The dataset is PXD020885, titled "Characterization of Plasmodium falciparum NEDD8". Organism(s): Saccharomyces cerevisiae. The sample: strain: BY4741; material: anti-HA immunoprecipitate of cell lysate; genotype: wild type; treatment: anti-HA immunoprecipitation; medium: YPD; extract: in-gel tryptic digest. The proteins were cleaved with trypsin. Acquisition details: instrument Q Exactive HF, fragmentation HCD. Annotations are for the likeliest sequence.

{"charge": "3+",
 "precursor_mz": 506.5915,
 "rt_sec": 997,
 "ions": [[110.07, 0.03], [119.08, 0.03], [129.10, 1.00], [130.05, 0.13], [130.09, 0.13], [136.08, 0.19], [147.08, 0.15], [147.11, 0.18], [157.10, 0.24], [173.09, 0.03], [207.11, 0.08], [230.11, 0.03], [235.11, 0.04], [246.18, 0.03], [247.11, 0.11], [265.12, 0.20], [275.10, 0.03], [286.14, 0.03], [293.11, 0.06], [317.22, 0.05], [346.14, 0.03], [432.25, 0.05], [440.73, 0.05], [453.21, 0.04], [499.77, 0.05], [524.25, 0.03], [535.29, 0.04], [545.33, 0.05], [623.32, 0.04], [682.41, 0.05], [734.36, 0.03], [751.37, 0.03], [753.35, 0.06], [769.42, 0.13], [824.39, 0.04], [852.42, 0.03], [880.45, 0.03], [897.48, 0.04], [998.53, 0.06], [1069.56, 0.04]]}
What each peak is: 136.08 [imm Y], 440.73 [y7-17^2], 499.77 [y8^2], 535.29 [y9^2], 734.36 [b7], 880.45 [y7-17], 897.48 [y7], 998.53 [y8], 1069.56 [y9]
Proposed peptide: GYMPATISFFDLR
Certainty: 25%
Competing matches: REQQERLSTENK, 25%
Another sequence also explains some of the peaks.
Measured neutral mass: 1516.753 Da